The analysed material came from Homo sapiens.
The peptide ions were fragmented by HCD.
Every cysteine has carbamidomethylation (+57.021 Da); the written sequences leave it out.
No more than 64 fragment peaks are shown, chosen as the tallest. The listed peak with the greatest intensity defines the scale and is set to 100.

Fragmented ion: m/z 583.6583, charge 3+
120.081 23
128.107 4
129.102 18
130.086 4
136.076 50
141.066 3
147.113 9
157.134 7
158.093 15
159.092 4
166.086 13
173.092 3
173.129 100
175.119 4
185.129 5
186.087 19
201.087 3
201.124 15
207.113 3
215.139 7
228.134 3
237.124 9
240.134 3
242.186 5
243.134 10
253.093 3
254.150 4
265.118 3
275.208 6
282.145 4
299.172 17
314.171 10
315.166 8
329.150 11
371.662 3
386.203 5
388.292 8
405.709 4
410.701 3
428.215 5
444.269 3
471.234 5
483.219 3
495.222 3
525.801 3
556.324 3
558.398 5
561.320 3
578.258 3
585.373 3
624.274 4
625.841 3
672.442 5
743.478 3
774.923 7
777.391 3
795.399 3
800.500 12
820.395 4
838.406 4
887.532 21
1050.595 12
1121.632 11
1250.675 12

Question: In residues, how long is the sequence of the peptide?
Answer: It contains 17 residues.

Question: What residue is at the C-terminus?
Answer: Lysine, K.

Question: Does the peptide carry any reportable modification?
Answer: Negative.

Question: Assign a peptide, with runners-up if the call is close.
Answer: SINAIEAYSGANGILKK
Assignment confidence: almost certain, 99%

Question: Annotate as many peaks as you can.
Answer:
147.113 y1
275.208 y2
388.292 y3
558.398 y5
672.442 y6
743.478 y7
800.500 y8
887.532 y9
444.269 y9²⁺
1050.595 y10
525.801 y10²⁺
1121.632 y11
561.320 y11²⁺
1250.675 y12
625.841 y12²⁺
774.923 y15²⁺
201.124 b2
315.166 b3
386.203 b4
129.102 y1-H2O
130.086 y1-NH3
173.129 a2
157.134 int(AI-CO)
158.093 int(NA-CO)
173.092 int(EA-CO)
185.129 int(AI)
186.087 int(NA)
201.087 int(EA)
215.139 int(IE-CO)
228.134 int(IN)
242.186 int(LK)
243.134 int(IE)
299.172 int(INA)
314.171 int(AIE)
428.215 int(NAIE)
136.076 immonium Y

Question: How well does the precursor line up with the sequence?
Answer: The calculated m/z equals 583.6562; accordingly, the error equals +3.6 ppm.